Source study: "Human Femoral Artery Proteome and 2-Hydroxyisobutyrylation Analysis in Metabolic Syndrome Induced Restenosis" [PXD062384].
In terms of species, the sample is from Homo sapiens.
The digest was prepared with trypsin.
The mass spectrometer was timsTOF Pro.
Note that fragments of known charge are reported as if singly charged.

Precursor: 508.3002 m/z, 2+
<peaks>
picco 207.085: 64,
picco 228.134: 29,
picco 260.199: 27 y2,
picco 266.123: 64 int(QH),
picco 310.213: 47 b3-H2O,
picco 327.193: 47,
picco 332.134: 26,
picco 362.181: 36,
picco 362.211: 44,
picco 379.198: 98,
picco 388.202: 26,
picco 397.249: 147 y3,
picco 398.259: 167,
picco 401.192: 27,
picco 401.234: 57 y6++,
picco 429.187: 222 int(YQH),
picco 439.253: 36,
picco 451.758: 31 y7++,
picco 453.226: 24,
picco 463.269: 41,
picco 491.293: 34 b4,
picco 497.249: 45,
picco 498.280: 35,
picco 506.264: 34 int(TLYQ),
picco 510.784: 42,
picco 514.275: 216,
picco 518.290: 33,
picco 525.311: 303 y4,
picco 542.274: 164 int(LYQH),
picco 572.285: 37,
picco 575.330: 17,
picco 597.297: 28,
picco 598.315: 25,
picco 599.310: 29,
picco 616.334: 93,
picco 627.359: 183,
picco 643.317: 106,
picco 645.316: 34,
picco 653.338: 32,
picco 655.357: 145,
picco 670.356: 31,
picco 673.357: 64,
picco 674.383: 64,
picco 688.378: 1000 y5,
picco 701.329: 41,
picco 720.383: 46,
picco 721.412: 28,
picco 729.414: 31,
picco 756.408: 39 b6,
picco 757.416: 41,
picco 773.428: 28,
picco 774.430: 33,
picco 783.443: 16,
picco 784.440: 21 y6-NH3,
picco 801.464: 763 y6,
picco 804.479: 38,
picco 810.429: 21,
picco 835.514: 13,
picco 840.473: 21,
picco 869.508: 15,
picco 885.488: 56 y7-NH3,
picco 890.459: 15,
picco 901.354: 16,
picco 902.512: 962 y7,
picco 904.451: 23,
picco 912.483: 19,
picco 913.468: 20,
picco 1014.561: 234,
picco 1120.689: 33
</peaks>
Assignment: ITLYQHLK
P(correct): 0.99
Mods: none
Calculated monoisotopic mass: 1014.5862 Da
Mass error: -0.4 ppm
Cleavages seen: 6 of 7
Organism: Homo sapiens
Observed mass: 1014.586 Da